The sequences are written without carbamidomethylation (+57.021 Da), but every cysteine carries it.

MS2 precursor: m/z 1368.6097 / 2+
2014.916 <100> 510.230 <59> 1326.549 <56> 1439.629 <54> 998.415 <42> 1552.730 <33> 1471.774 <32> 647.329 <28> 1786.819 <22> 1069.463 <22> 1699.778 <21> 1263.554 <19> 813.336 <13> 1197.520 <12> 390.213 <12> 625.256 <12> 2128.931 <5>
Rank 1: LMYEANPMSFIIEQAGGASTN[+0.9840]GYDR [0.98]
Chemical formula: C118H178N30O41S2 | Calculated monoisotopic mass: 2735.2207 Da | Precursor mass error: -5.8 ppm | Explained intensity: 83% | Bond coverage: 13 of 24 | Protein: Fructose-1,6-bisphosphatase class 1 (fbp, Q88CY9) | Protein positions: 280-304 | Order taken from the database: L1-A5, P7-M8, G16-A18, S19-T20, G22-R25
Explained peaks:
ion	m/z
y19	2014.916
y4	510.230
y13	1326.549
y14	1439.629
y10	998.415
y15	1552.730
y17	1786.819
y11	1069.463
y16	1699.778
y7	813.336
y12	1197.520
y5	625.256
y20	2128.931

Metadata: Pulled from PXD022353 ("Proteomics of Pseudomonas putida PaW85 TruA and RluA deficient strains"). In terms of species, the sample is from Pseudomonas putida KT2440. Sample details: strain: PaW85 (KT2440 isogenic); material: whole cells; genotype: truA deletion; medium: M9 glucose + casamino acids; time: mid-log phase. The digesting enzyme was trypsin. Instrument of acquisition: LTQ Orbitrap XL.